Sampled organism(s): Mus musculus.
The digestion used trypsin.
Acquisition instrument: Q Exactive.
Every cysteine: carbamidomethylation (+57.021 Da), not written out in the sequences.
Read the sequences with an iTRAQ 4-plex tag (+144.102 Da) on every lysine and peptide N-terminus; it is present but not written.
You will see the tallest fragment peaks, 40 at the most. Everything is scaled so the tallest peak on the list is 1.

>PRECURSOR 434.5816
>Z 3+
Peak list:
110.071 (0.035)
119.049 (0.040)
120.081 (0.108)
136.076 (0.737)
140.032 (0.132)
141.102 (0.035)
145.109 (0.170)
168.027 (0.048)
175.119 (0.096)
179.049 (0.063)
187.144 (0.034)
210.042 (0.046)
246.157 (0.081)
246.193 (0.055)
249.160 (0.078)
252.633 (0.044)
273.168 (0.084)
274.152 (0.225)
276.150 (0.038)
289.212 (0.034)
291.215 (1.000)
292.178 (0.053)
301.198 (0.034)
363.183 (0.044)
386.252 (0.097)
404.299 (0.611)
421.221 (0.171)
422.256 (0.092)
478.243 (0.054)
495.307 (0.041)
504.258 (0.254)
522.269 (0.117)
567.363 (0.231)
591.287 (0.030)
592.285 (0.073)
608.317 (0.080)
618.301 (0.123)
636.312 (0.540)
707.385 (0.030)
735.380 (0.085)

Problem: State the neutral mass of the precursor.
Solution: A neutral mass of 1300.723 Da follows from (m/z − 1.00728) × 3.

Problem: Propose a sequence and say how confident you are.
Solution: EFTNVYIK, almost certain, 99%

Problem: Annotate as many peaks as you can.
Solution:
ion	m/z
imm(F)	120.081
imm(Y)	136.076
cleaved tag	145.109
a1	246.157
b1	274.152
y1	291.215
y2	404.299
b2	421.221
b3-H2O	504.258
b3	522.269
y3	567.363
a4	608.317
b4-H2O	618.301
b4	636.312
a5	707.385
b5	735.380

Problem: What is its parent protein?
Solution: Polyadenylate-binding protein 1 (Pabpc1, P29341), residues 189 to 196 (other genes whose proteins hold it: 5).

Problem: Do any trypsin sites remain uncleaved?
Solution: Missed sites: 0.

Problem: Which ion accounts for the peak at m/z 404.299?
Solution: Ion: y2. m/z: 404.299. Corresponds to the last 2 residues (IK), charge 1+.

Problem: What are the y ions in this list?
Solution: y1, y2 and y3.